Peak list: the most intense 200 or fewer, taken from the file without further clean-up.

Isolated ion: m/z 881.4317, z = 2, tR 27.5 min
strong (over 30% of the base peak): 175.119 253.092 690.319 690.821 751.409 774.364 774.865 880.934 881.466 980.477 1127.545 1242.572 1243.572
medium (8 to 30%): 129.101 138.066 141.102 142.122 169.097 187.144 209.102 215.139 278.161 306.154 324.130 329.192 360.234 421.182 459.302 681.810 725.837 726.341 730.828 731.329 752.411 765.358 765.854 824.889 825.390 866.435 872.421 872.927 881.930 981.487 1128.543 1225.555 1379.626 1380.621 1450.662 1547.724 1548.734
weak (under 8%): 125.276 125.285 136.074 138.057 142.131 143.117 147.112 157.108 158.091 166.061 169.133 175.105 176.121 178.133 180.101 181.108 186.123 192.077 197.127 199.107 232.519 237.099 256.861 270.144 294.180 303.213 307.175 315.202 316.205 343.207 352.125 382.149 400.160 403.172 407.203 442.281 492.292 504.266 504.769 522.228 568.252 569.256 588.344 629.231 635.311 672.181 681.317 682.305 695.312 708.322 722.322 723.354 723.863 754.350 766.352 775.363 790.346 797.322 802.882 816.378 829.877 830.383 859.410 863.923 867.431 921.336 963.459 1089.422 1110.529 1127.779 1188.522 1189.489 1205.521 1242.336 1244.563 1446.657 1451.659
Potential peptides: {"ITPAHDFNDYEVGKR": "99%"}
Modifications: none | Molecular formula: C78H116N22O25 | Calculated mass: 1760.8482 Da | Precursor error: +0.4 ppm | Matched intensity: 76% | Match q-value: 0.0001 | From protein: Valine--tRNA ligase (valS, Q8XCB3) | Organism: Escherichia coli | Measured neutral mass: 1760.849 Da | Order not fixed by the main ion series: none
Assignments: Y immonium = 136.07, int PA-CO = 141.10, y(1)-H2O = 157.11, y(1)-NH3 = 158.09, int PA = 169.10, y(1) = 175.12, y(1) M+1 = 176.12, int AH-CO = 181.11, int GK = 186.12, a(2) = 187.14, b(2)-H2O = 197.13, int TP = 199.11, int AH = 209.10, b(2) = 215.14, int HD = 253.09, int TPA = 270.14, b(3)-H2O = 294.18, y(2) = 303.21, int PAH = 306.15, int AHD = 324.13, y(3)-NH3 = 343.21, y(3) = 360.23, int HDF = 400.16, int TPAH = 407.20, int PAHD = 421.18, y(4) = 459.30, int PAHDF = 568.25, int PAHDF M+1 = 569.26, y(5) = 588.34, b(6) = 635.31, y(11)-H2O(2+) = 681.32, y(11)-NH3(2+) = 681.81, y(11)(2+) = 690.32, y(11)(2+) M+1 = 690.82, y(12)(2+) = 725.84, y(12)(2+) M+1 = 726.34, y(6) = 751.41, y(6) M+1 = 752.41, y(13)-H2O(2+) = 765.36, y(13)-NH3(2+) = 765.85, y(13)-NH3(2+) M+1 = 766.35, y(13)(2+) = 774.36, y(13)(2+) M+1 = 774.87, y(13)(2+) M+2 = 775.36, y(14)-NH3(2+) = 816.38, y(14)(2+) = 824.89, y(14)(2+) M+1 = 825.39, y(7) = 866.44, y(7) M+1 = 867.43, precursor-H2O(2+) = 872.42, precursor-H2O(2+) M+1 = 872.93, y(8)-NH3 = 963.46, y(8) = 980.48, y(8) M+1 = 981.49, y(9)-NH3 = 1110.53, y(9) = 1127.55, y(9) M+1 = 1128.54, y(10)-NH3 = 1225.56, y(10) = 1242.57, y(10) M+1 = 1243.57, y(11) = 1379.63, y(11) M+1 = 1380.62, y(12) = 1450.66, y(12) M+1 = 1451.66, y(13) = 1547.72, y(13) M+1 = 1548.73

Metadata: Source organism: Escherichia coli. Enzyme used for proteolysis: trypsin. Run on Q Exactive, fragmented with HCD.